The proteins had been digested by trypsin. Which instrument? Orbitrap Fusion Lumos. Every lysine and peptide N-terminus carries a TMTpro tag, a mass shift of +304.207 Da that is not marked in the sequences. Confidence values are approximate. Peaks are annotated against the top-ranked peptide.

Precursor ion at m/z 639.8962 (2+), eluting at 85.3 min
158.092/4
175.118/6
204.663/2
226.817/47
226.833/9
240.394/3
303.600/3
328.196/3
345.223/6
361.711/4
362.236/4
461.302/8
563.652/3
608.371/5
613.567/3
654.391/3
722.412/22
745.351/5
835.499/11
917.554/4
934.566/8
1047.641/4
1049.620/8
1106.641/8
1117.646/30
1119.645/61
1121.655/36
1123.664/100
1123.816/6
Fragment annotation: 158.092 [y1-NH3], 175.118 [y1], 328.196 [y3-NH3], 345.223 [y3], 362.236 [b1], 461.302 [b2], 608.371 [b3], 654.391 [y6-NH3], 722.412 [b4], 835.499 [b5], 917.554 [y8], 934.566 [b6], 1047.641 [b7]
First choice: GVFNLVLGR 0.99
Modified residues: only the fixed ones
Error: -0.2 ppm
Share of listed intensity explained: 21%
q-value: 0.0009
Observed mass: 1277.778 Da
Stretches of unproven order: none